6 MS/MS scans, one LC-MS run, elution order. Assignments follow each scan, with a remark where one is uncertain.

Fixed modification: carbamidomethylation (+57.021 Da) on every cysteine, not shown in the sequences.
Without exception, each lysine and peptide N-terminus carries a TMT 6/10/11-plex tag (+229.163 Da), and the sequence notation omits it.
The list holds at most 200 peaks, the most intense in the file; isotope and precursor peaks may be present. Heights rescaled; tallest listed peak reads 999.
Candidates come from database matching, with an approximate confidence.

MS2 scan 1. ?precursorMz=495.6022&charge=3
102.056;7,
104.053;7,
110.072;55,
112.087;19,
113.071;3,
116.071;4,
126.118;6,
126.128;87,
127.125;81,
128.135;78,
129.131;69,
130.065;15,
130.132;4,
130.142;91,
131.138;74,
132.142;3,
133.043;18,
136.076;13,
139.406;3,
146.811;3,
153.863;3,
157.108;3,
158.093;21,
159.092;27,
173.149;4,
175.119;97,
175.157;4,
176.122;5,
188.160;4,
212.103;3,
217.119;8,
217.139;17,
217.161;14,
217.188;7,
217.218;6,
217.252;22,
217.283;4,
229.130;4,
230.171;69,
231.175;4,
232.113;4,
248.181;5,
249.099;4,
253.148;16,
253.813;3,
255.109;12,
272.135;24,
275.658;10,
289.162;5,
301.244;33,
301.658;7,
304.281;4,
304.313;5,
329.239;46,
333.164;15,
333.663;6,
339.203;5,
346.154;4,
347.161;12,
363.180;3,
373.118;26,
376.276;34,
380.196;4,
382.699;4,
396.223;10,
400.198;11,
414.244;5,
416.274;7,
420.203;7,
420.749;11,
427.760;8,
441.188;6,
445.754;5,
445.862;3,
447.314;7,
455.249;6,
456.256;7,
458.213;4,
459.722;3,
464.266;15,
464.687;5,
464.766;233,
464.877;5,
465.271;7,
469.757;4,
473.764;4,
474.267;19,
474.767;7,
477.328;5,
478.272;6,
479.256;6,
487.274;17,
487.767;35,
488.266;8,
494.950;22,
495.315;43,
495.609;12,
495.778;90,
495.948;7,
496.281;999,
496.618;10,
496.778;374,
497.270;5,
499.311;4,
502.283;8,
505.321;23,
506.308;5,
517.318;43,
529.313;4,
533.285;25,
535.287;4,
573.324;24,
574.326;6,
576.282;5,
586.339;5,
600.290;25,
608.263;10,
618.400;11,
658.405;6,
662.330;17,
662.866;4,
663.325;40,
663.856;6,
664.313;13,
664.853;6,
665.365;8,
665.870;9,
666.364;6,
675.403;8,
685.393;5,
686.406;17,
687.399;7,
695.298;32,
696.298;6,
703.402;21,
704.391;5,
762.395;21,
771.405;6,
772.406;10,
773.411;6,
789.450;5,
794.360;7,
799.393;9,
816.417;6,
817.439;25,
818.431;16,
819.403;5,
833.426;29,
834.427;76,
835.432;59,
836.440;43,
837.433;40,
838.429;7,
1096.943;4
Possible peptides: {"GNTALHEAVMGR": "45%"}
Precursor neutral mass: 1483.785 Da
Peak labels: 102.056 -> Imm-E | 104.053 -> Imm-M | 110.072 -> Imm-H | 112.087 -> Imm-R-NH3 | 126.118 -> reporter | 126.128 -> reporter | 127.125 -> reporter | 128.135 -> reporter | 129.131 -> reporter | 130.132 -> reporter | 130.142 -> reporter | 131.138 -> reporter | 132.142 -> reporter isotope | 157.108 -> y1-H2O | 158.093 -> y1-NH3 | 175.119 -> y1 | 176.122 -> y1 isotope | 230.171 -> whole tag | 231.175 -> whole tag isotope | 346.154 -> y3-NH3 | 363.180 -> y3 | 400.198 -> y7(2+) | 502.283 -> b3 | 533.285 -> y5 | 573.324 -> b4 | 574.326 -> b4 isotope | 658.405 -> a5 | 662.330 -> y6 | 686.406 -> b5 | 799.393 -> y7

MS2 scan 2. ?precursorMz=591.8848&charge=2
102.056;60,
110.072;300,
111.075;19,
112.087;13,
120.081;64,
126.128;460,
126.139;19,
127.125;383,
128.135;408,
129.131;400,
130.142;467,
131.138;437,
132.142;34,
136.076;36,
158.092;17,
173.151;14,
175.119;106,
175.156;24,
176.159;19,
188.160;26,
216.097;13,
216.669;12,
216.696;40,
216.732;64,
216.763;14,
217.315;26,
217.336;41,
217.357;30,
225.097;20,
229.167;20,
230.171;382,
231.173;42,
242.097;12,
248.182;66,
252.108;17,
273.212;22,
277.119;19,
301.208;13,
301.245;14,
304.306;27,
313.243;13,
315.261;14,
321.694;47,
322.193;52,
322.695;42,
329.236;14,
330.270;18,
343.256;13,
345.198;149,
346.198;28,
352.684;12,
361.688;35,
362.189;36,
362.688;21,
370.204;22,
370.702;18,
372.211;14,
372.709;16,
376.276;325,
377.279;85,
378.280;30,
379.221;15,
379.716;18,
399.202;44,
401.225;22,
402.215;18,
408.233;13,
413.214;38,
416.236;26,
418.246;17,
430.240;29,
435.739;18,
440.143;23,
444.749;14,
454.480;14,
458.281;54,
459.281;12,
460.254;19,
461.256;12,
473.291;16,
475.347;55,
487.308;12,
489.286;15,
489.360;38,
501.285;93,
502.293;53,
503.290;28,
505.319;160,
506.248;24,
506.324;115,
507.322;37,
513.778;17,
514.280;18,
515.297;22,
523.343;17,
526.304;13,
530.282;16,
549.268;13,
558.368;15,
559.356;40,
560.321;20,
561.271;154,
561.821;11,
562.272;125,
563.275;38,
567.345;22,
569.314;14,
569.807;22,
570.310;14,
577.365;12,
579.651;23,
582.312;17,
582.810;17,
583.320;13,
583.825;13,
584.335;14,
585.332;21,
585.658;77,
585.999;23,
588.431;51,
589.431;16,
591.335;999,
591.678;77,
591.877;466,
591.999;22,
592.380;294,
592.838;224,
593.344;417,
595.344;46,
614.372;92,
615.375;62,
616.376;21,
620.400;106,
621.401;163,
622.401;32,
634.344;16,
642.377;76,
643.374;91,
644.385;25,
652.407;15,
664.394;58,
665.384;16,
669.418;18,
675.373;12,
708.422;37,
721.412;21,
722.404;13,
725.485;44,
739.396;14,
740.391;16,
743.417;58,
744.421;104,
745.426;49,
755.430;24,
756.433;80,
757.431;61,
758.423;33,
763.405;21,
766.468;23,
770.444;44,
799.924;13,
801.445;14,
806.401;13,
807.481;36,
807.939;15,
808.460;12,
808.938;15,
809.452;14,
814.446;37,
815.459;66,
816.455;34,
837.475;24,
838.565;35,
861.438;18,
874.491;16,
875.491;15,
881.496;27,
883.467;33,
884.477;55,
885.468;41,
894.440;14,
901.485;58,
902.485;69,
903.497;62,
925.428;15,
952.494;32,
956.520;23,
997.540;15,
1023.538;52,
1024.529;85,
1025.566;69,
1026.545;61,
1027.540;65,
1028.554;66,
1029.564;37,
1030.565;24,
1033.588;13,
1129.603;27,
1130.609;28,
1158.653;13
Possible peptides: no reliable match
Precursor neutral mass: 1181.755 Da
Part of the spectrum fits: DGVIEASINHEK, 3+, precursor 590.67. Ions: 376.276 -> y1 | 501.285 -> b3 | 505.319 -> y2 | 614.372 -> b4 | 642.377 -> y3 | 743.417 -> b5 | 814.446 -> b6 | 901.485 -> b7

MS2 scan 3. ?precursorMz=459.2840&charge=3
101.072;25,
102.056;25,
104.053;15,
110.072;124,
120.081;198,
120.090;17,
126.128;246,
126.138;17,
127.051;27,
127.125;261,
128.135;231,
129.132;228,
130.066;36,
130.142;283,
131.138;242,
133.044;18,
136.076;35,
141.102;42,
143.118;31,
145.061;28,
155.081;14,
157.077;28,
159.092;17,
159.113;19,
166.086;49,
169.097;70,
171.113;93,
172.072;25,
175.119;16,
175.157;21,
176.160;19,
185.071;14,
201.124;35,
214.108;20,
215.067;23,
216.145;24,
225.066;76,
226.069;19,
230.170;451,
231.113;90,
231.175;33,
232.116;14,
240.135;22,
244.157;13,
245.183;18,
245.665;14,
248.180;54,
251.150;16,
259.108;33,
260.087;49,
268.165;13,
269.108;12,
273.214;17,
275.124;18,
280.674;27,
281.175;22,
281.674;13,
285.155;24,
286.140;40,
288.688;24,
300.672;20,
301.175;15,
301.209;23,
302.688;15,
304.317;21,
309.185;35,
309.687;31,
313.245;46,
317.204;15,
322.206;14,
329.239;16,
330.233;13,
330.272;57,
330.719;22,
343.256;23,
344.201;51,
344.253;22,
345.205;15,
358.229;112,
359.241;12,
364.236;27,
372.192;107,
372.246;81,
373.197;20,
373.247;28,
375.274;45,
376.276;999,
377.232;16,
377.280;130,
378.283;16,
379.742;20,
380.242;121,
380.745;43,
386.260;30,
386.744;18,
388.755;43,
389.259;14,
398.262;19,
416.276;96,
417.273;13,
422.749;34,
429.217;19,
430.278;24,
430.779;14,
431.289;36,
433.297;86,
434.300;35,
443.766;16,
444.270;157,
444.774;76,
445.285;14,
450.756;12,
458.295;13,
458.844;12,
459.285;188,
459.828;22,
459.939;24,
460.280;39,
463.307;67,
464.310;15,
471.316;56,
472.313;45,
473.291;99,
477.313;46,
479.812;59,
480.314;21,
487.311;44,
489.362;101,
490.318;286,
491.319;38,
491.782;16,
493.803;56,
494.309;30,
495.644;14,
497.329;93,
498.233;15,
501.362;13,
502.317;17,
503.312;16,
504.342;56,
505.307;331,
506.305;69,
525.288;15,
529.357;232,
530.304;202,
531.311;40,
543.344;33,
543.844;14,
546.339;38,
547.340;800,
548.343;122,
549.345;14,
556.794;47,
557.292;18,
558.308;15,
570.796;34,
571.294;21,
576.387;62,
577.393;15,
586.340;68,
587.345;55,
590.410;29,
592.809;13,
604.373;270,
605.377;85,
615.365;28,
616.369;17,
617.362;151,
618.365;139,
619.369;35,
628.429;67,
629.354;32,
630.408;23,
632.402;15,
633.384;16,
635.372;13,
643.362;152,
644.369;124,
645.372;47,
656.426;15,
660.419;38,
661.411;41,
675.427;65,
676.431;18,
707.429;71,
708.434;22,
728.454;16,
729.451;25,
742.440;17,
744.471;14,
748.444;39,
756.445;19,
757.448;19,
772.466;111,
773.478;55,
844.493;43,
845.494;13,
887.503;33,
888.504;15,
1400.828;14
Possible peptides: {"QFVPAVEK": "35%", "SVSGVLNGGK": "30%"}
The fragments do not clearly separate these candidates.
Precursor neutral mass: 1374.830 Da
Peak labels (top candidate): 101.072 -> Imm-Q | 102.056 -> Imm-E | 120.081 -> Imm-F | 126.128 -> reporter | 127.125 -> reporter | 128.135 -> reporter | 129.132 -> reporter | 130.142 -> reporter | 131.138 -> reporter | 230.170 -> whole tag | 231.175 -> whole tag isotope | 244.157 -> y2-H2O(2+) | 268.165 -> VPA internal | 330.233 -> a1 | 344.201 -> FVP internal | 345.205 -> FVP internal isotope | 358.229 -> b1 | 376.276 -> y1 | 377.280 -> y1 isotope | 378.283 -> y1 2nd isotope | 386.744 -> y5(2+) | 459.285 -> precursor(3+) | 477.313 -> a2 | 487.311 -> y2-H2O | 505.307 -> b2 | 604.373 -> b3 | 605.377 -> b3 isotope | 675.427 -> y4 | 676.431 -> y4 isotope | 772.466 -> b5

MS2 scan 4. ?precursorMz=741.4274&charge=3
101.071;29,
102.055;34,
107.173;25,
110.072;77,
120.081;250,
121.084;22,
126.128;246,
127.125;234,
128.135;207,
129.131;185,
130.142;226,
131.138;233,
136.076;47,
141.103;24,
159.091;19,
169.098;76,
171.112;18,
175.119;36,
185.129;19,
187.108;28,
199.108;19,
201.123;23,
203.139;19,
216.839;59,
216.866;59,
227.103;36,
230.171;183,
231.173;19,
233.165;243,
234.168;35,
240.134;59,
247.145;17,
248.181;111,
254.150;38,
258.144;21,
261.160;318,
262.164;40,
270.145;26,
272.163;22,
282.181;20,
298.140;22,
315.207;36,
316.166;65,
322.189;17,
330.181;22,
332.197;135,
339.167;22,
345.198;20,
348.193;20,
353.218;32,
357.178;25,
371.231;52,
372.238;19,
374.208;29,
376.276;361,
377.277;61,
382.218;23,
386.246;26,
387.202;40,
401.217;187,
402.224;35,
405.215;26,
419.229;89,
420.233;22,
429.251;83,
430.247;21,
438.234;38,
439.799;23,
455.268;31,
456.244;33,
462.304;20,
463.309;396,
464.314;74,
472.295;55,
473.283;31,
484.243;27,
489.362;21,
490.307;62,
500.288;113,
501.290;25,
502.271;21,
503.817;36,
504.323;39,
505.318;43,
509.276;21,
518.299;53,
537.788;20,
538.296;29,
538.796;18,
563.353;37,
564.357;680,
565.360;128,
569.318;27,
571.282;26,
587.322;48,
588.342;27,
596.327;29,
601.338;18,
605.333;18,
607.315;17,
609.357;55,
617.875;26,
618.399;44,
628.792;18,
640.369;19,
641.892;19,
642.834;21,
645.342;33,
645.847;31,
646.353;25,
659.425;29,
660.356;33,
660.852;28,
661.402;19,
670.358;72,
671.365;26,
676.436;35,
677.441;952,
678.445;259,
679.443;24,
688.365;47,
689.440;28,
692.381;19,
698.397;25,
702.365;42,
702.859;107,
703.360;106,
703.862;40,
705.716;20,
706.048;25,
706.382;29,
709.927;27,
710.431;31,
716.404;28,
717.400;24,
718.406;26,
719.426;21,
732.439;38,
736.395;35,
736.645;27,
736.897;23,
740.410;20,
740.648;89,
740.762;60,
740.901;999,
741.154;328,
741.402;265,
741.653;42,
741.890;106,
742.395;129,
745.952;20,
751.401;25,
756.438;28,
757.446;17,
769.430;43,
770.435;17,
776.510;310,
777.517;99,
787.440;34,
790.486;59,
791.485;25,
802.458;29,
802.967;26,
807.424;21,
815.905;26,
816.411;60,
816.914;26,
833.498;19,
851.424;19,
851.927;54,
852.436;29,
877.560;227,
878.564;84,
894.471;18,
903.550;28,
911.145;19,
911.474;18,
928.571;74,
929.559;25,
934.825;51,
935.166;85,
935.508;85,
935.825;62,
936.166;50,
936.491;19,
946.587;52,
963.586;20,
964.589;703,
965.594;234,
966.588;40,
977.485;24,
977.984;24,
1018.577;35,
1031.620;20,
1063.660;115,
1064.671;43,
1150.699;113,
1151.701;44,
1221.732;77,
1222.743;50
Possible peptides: {"ELHPGMPTVQITALEK": "90%"}
Molecular formula: C94[13C]8H170N22[15N]2O28S | Precursor neutral mass: 2221.260 Da | Order taken from the database: E1-L2, P4-G5, P7-V9
Peak labels: 101.071 -> Imm-Q | 102.055 -> Imm-E | 110.072 -> Imm-H | 126.128 -> reporter | 127.125 -> reporter | 128.135 -> reporter | 129.131 -> reporter | 130.142 -> reporter | 131.138 -> reporter | 230.171 -> whole tag | 231.173 -> whole tag isotope | 376.276 -> y1 | 377.277 -> y1 isotope | 382.218 -> b5(2+) | 472.295 -> b2 | 505.318 -> y2 | 537.788 -> b8-H2O(2+) | 587.322 -> b9-H2O(2+) | 596.327 -> b9(2+) | 609.357 -> b3 | 618.399 -> y3 | 660.356 -> b10(2+) | 660.852 -> b10(2+) isotope | 689.440 -> y4 | 790.486 -> y5 | 791.485 -> y5 isotope | 894.471 -> b6 | 1031.620 -> y7

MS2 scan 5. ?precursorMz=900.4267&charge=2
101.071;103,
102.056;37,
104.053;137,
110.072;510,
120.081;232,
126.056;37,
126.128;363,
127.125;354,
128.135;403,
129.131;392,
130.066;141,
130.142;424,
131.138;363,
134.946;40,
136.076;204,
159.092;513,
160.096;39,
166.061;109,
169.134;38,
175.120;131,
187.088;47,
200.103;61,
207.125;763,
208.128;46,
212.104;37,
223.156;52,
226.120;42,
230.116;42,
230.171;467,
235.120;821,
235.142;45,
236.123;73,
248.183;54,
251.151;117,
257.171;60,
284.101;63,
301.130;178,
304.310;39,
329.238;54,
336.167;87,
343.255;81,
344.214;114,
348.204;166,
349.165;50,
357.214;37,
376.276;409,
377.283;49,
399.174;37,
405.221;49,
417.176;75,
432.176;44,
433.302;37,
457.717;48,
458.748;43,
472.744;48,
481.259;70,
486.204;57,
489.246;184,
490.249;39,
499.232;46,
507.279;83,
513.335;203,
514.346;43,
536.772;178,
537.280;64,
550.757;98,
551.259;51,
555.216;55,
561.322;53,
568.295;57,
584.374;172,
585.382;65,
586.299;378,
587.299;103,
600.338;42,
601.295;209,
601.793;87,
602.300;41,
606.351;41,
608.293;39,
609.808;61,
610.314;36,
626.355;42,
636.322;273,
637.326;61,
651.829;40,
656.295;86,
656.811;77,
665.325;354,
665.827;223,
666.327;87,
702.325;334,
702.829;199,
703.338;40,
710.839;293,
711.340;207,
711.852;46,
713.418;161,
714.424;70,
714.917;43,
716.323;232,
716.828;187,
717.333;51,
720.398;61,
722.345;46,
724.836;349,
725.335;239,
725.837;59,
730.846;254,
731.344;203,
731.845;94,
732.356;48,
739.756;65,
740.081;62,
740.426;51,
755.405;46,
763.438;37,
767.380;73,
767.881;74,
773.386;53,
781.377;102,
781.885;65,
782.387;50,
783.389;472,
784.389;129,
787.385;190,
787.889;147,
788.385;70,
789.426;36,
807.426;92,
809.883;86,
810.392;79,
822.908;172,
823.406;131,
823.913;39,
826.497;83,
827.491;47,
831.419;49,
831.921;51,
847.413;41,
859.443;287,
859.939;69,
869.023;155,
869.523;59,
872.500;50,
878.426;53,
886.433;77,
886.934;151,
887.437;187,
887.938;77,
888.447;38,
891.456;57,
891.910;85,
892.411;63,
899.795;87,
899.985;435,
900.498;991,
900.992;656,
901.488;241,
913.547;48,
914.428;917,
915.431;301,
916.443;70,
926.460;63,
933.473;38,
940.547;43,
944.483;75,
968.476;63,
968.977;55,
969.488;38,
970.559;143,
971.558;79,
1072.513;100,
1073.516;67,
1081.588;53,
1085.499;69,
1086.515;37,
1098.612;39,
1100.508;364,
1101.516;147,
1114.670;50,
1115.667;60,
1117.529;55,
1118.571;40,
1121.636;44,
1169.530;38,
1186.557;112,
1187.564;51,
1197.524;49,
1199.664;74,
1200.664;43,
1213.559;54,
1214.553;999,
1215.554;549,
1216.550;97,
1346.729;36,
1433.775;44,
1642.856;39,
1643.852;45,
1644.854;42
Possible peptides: no reliable match
Precursor neutral mass: 1798.839 Da

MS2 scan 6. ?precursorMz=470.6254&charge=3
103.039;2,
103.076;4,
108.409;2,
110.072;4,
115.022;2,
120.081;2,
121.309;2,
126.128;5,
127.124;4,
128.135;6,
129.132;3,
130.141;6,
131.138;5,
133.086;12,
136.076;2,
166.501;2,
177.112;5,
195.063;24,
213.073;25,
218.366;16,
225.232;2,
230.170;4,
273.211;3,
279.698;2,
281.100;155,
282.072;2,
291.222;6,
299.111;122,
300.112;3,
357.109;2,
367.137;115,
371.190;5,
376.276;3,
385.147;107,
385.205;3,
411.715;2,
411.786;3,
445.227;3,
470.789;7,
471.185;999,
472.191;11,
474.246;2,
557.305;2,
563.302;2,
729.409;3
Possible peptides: none found
Precursor neutral mass: 1408.854 Da

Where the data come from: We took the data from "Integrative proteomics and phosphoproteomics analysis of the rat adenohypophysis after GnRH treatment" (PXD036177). organism=Rattus norvegicus. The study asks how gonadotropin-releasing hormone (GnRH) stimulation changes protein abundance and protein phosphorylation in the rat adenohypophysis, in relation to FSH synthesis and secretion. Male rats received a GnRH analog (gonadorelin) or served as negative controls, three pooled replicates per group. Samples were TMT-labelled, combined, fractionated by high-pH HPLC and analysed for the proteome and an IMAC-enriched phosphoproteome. Conditions of this sample: material: adenohypophysis; multiplexed conditions: negative control and GnRH (gonadorelin) treated. Protein digestion was performed with trypsin. Measured on Q Exactive HF (HCD).